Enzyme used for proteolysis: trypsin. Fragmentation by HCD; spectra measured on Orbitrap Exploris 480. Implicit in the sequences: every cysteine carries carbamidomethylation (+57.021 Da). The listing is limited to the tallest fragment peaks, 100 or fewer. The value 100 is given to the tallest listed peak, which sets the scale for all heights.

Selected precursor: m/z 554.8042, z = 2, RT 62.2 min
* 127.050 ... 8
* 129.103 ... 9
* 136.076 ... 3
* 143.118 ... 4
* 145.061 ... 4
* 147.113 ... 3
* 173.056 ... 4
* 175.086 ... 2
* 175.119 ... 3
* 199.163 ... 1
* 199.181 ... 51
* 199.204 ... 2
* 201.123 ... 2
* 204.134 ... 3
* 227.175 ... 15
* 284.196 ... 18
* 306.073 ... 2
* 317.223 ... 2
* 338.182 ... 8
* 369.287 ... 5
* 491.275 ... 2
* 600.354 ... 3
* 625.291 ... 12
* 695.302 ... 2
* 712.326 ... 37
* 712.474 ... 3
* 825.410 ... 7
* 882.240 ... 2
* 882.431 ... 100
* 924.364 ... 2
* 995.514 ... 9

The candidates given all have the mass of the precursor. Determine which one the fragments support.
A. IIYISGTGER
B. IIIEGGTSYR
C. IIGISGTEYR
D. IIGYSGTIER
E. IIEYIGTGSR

Best fit: C
The b and y ions that match come to 4 for A, 5 for B, 9 for C, 6 for D and 4 for E.

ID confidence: 0.99
Fragment assignments:
y1+ 175.119
y2+ 338.182
y5+ 625.291
y6+ 712.326
y7+ 825.410
y8+ 882.431
y9+ 995.514
b2+ 227.175
b3+ 284.196
y6-NH3+ 695.302
a2+ 199.181
SG-H2O internal 127.050
SG internal 145.061
IS internal 201.123
imm. Y 136.076